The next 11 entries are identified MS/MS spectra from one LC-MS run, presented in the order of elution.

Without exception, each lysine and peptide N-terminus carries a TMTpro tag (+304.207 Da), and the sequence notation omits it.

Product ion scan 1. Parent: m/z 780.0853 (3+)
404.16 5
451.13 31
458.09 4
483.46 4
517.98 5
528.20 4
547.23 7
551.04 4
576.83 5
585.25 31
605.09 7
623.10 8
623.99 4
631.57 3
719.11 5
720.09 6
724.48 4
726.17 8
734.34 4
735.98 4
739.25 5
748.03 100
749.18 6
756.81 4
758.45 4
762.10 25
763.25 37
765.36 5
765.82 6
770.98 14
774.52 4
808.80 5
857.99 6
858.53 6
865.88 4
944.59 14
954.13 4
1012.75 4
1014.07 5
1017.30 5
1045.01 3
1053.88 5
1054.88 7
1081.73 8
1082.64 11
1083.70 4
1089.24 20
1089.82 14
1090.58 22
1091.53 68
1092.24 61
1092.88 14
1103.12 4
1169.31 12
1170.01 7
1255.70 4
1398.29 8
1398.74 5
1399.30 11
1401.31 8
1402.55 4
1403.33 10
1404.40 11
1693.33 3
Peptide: GENGFGSTDNKGDK
Estimated confidence: 90%
Chemical formula: C81[13C]21H163N21[15N]6O34; Error: -1.8 ppm; Intensity explained: 14%; Bond coverage: 4 of 13; Taxon: Bacillus phage
Matched peaks:
ion	m/z
y1+	451.13
b9++	585.25
y3+	623.10
y3+ 13C	623.99
y9++	765.36
b13++	944.59
b9+	1169.31

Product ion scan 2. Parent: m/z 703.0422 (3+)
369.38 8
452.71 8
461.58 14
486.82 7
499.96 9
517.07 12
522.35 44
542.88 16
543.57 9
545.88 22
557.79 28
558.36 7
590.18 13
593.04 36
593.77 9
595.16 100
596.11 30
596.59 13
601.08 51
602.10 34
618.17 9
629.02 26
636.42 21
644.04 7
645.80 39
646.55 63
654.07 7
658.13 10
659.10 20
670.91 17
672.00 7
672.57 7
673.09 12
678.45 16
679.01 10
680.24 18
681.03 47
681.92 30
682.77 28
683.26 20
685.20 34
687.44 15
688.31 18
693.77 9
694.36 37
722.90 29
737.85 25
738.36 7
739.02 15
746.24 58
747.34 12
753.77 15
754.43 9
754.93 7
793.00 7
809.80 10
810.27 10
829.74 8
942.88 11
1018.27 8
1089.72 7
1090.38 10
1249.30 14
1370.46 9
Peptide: LAAADPEAAAAIHPNNTR
Estimated confidence: 90%
Chemical formula: C84[13C]7H148N26[15N]2O29; Error: -4.5 ppm; Intensity explained: 30%; Bond coverage: 8 of 17
Matched peaks:
ion	m/z
b8++	522.35
b9++	557.79
b10++	593.04
y5+	601.08
b11++	629.02
y13-H2O++	672.57
y13++	681.03
b12++	685.20
y6+	738.36
b5+	746.24
b5+ 13C	747.34
b13++	753.77
y16++	810.27

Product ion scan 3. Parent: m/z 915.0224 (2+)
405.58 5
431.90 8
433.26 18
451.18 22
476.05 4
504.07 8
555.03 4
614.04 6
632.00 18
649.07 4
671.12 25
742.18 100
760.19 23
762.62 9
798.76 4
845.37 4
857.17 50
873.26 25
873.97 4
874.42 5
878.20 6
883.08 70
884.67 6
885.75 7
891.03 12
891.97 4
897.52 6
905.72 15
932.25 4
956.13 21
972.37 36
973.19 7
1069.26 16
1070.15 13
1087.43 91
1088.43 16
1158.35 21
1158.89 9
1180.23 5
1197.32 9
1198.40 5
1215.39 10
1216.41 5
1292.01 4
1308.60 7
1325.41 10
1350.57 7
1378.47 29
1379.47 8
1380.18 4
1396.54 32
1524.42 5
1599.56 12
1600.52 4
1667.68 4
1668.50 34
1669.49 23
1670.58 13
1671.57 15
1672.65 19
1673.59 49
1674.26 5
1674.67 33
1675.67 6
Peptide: QAQQLVDAGYK
Estimated confidence: 99%
Chemical formula: C69[13C]14H135N17[15N]4O24; Error: -2.0 ppm; Intensity explained: 60%; Bond coverage: 10 of 10
Matched peaks:
ion	m/z
b1+ or y1-H2O+	433.26
y1+	451.18
a2+	476.05
b2+	504.07
b3+	632.00
y3+	671.12
y4+	742.18
b4+	760.19
a5+	845.37
y5+	857.17
b5+	873.26
prec-H2O++	905.72
y6+	956.13
b6+	972.37
b6+ 13C	973.19
y7+ or b7-H2O+	1069.26
b7+	1087.43
b7+ 13C	1088.43
b8+	1158.35
y8+ or b9-H2O+	1197.32
b9+	1215.39
b9+ 13C	1216.41
y9-NH3+	1308.60
y9+	1325.41
a10+	1350.57
b10+	1378.47
b10+ 13C	1379.47
y10+	1396.54

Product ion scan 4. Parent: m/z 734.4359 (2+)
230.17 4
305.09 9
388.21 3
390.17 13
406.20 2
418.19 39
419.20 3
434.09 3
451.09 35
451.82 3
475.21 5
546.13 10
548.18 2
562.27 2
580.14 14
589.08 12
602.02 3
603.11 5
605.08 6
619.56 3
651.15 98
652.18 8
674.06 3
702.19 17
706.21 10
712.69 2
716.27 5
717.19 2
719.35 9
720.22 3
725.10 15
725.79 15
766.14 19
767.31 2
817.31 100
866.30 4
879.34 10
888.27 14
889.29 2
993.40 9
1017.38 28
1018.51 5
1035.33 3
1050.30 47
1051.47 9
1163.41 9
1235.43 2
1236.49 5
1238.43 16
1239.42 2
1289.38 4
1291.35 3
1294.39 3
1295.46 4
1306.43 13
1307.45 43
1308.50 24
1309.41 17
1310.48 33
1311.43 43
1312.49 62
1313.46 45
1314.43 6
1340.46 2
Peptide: LGNLDAEK
Estimated confidence: 99%
Chemical formula: C52[13C]14H112N12[15N]4O20; Error: -1.2 ppm; Intensity explained: 54%; Bond coverage: 7 of 7
Matched peaks:
ion	m/z
a1+	390.17
b1+	418.19
b1+ 13C	419.20
y1-NH3+	434.09
y1+	451.09
b2+	475.21
y2-H2O+	562.27
y2+	580.14
b3+	589.08
y3+	651.15
y3+ 13C	652.18
b4+	702.19
prec-H2O++	725.10
y4+	766.14
y4+ 13C	767.31
b5+	817.31
y5+	879.34
b6+	888.27
b6+ 13C	889.29
y6+	993.40
b7+	1017.38
b7+ 13C	1018.51
y7+	1050.30
y7+ 13C	1051.47

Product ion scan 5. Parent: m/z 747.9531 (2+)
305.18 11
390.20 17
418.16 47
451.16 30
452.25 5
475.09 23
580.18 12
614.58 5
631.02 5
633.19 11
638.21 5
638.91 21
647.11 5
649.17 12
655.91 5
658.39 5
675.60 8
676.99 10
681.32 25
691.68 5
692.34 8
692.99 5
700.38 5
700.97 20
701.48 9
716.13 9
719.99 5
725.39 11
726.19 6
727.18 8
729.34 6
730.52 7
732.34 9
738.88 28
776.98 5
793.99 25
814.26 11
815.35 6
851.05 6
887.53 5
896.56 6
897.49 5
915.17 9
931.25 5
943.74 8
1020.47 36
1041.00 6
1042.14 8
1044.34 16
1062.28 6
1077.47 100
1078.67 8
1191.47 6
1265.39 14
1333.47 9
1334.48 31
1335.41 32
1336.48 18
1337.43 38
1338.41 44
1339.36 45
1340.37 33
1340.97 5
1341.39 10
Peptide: LGPELTEK
Estimated confidence: 98%
Chemical formula: C55[13C]14H117N11[15N]4O20; Error: -2.3 ppm; Intensity explained: 38%; Bond coverage: 5 of 7
Matched peaks:
ion	m/z
a1+	390.20
b1+	418.16
y1+	451.16
y1+ 13C	452.25
b2+	475.09
y2+	580.18
y3+	681.32
prec-H2O++	738.88
b5+	814.26
b5+ 13C	815.35
y6+	1020.47
b7+	1044.34
y7+	1077.47
y7+ 13C	1078.67

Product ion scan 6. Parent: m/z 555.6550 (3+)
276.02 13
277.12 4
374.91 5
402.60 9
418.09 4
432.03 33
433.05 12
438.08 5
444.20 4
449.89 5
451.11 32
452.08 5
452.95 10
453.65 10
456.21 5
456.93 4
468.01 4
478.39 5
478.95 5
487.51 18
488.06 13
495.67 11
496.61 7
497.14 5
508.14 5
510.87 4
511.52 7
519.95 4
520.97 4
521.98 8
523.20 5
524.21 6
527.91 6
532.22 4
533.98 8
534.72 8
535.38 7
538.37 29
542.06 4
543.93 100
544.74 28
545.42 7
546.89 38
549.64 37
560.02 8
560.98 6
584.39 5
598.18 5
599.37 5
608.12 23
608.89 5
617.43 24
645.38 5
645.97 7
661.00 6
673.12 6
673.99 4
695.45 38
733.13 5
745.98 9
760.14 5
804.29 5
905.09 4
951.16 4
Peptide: LVSEATSLQGVTR
Estimated confidence: 90%
Chemical formula: C65[13C]7H126N18[15N]2O24; Error: +0.1 ppm; Intensity explained: 36%; Bond coverage: 9 of 12
Matched peaks:
ion	m/z
y2+	276.02
b5++	402.60
b1+	418.09
y4+	432.03
y4+ 13C	433.05
b6++	452.95
b7-H2O++	487.51
prec-H2O+++	549.64
y5+	560.02
b9-H2O++	608.12
b9++	617.43
y6+	673.12
b11++	695.45
b4+	733.13
b12++	745.98
y7+	760.14
b5+	804.29

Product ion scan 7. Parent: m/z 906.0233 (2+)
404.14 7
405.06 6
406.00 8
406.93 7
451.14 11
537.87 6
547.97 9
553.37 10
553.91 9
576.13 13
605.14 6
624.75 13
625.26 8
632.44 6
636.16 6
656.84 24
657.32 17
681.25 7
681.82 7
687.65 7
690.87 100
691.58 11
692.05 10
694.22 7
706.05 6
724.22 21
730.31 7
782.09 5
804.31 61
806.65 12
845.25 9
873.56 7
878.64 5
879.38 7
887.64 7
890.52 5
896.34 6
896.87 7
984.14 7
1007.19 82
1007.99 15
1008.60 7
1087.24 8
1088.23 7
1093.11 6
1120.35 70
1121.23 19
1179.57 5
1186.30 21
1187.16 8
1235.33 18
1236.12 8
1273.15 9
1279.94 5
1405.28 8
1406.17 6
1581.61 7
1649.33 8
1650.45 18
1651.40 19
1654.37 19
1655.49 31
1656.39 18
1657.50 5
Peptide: TGIDLPGEVSSK
Estimated confidence: 99%
Chemical formula: C67[13C]14H137N15[15N]4O26; Error: -0.7 ppm; Intensity explained: 40%; Bond coverage: 7 of 11
Matched peaks:
ion	m/z
b1+	406.00
y1+	451.14
a3+	547.97
b3+	576.13
y3+	625.26
y11-H2O++	694.22
y4+	724.22
b5+	804.31
prec-H2O++	896.87
y7+	1007.19
b8+	1087.24
y8+	1120.35
y8+ 13C	1121.23
b9+	1186.30
b9+ 13C	1187.16
y9+	1235.33

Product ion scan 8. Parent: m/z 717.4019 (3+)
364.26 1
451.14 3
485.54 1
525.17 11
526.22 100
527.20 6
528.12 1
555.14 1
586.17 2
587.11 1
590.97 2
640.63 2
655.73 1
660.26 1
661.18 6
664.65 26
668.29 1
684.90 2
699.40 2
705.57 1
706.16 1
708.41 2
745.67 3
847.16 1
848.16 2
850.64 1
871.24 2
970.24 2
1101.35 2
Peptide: ISGVPIVNNEEDQK
Estimated confidence: 90%
Chemical formula: C81[13C]14H158N20[15N]4O31; Error: -1.7 ppm; Intensity explained: 23%; Bond coverage: 5 of 13
Matched peaks:
ion	m/z
y1+	451.14
b4+	661.18
b10++	664.65
y10++	745.67
b6+	871.24
b7+	970.24

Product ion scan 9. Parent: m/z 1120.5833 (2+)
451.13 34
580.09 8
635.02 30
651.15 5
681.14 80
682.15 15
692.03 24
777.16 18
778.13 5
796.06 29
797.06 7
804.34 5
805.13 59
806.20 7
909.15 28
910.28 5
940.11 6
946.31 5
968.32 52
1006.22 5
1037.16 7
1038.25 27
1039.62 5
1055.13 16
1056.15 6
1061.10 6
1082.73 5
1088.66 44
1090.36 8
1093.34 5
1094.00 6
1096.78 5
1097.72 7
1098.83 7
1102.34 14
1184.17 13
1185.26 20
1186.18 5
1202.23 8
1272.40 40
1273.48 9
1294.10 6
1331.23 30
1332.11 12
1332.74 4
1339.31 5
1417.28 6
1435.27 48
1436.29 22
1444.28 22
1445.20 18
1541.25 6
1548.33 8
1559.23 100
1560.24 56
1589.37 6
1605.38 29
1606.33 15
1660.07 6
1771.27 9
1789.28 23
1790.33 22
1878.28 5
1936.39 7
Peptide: GGSEGIYSFELDTEK
Estimated confidence: 99%
Chemical formula: C87[13C]14H156N18[15N]4O34; Error: +0.7 ppm; Intensity explained: 66%; Bond coverage: 11 of 14
Matched peaks:
ion	m/z
y1+	451.13
y2+	580.09
b4+	635.02
y3+	681.14
y3+ 13C	682.15
b5+	692.03
a6+	777.16
y4+	796.06
y4+ 13C	797.06
b6+	805.13
b6+ 13C	806.20
y5+	909.15
y5+ 13C	910.28
b7+	968.32
b8-H2O+	1037.16
y6+	1038.25
b8+	1055.13
b8+ 13C	1056.15
b9-H2O+	1184.17
y7+	1185.26
y7+ 13C	1186.18
b9+	1202.23
y8+	1272.40
y8+ 13C	1273.48
b10+	1331.23
b10+ 13C	1332.11
y9-H2O+	1417.28
y9+	1435.27
y9+ 13C	1436.29
b11+	1444.28
b11+ 13C	1445.20
b12-H2O+	1541.25
y10+	1548.33
y11+	1605.38
y11+ 13C	1606.33

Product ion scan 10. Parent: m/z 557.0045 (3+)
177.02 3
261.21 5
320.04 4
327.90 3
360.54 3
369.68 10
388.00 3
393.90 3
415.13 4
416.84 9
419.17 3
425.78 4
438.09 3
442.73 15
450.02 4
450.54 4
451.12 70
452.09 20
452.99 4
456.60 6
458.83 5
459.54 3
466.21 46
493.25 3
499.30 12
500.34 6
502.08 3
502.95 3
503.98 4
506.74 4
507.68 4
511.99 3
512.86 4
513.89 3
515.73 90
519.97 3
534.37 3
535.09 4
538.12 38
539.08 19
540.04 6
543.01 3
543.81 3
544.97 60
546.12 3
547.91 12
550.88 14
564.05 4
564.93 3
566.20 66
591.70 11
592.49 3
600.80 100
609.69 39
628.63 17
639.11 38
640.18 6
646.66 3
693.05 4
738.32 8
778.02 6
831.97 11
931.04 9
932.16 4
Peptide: DILGEVVTSK
Estimated confidence: 95%
Chemical formula: C62[13C]14H131N13[15N]4O23; Error: -2.3 ppm; Intensity explained: 64%; Bond coverage: 5 of 9
Matched peaks:
ion	m/z
y4++	369.68
b5++	416.84
y5++	419.17
y1+	451.12
y1+ 13C	452.09
b6++	466.21
b7++	515.73
y2+	538.12
prec-H2O+++	550.88
b8++	566.20
b9-H2O++	600.80
b9++	609.69
y3+	639.11
y3+ 13C	640.18
y4+	738.32

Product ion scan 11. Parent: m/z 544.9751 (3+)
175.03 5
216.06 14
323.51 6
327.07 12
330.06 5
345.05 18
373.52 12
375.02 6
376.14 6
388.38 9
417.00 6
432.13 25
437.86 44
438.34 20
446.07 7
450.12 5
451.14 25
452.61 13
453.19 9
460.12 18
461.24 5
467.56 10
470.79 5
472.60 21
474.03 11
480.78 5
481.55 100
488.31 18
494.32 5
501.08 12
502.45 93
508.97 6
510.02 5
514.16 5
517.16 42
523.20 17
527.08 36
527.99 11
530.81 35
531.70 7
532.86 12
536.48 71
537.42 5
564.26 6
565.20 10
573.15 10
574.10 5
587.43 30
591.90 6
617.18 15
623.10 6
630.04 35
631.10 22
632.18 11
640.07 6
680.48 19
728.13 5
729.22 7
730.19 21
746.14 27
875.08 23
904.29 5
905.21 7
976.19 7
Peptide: DLIEEVGLDAVR
Estimated confidence: 90%
Chemical formula: C65[13C]7H122N16[15N]2O24; Error: -1.2 ppm; Intensity explained: 29%; Bond coverage: 8 of 11
Matched peaks:
ion	m/z
y1+	175.03
y3-H2O+	327.07
y3+	345.05
y4+	460.12
y4+ 13C	461.24
y9++	494.32
b6++	502.45
b7++	530.81
y5+	573.15
b8++	587.43
y6+	630.04
b10++	680.48
y7+	729.22
b11++	730.19
b5+	904.29

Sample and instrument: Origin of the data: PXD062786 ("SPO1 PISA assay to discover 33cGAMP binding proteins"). Taxon: Bacillus phage SPO1. The study asks which proteins in Bacillus phage SPO1-infected cell lysate bind the bacterial immune signal 3′3′-cGAMP, as part of discovering the anti-CBASS protein Acb4. Lysates were incubated with buffer, 3′3′-cGAMP or 3′3′-cGG, heated across a temperature gradient, and the soluble proteins were compared by TMT-multiplexed proteome integral solubility alteration (PISA) proteomics. Conditions of this sample: material: phage-infected cell lysate; extract: soluble protein after heat treatment (PISA); multiplexed conditions: buffer control, 3′3′-cGAMP 200 µM, 3′3′-cGG 200 µM; heat gradient 48–58 °C. Proteins were digested with trypsin. Setup: Orbitrap Eclipse, CID. Fragment masses are of low resolution, good to about 0.5 m/z.